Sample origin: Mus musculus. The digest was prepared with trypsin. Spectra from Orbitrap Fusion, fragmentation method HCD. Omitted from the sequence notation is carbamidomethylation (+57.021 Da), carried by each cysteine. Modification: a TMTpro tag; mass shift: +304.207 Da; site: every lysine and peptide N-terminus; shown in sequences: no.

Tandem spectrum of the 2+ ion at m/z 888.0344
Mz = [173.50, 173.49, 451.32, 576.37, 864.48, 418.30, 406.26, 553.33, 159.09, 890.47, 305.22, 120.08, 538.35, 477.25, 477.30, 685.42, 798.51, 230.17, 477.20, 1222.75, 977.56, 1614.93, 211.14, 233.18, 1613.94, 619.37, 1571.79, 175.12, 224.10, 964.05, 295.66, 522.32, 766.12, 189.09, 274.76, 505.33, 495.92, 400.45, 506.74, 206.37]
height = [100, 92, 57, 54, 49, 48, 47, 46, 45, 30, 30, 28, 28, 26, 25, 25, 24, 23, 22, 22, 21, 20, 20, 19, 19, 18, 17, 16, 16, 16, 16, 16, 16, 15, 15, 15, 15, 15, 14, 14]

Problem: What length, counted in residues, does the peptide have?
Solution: The peptide is 10 residues long.

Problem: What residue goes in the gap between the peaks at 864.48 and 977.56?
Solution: The distance between the peaks is 113.08, which fits the residue mass of leucine or isoleucine (L/I), 113.08.

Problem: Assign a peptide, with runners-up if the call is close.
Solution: TFPVDILFSK
Posterior probability: 99%

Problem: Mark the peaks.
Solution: y1 (451.32), b5 (864.48), b1 (406.26), b2 (553.33), intact tag (305.22), Imm-F (120.08), y2 (538.35), y3 (685.42), y4 (798.51), y8 (1222.75), b6 (977.56)

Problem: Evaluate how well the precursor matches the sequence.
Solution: Calculated m/z: 888.0336; error: +0.9 ppm.

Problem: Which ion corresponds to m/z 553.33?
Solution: The signal at m/z 553.33 is annotated b2: the first 2 residues (TF), charge 1+.

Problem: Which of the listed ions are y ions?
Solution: y1, y2, y3, y4 and y8.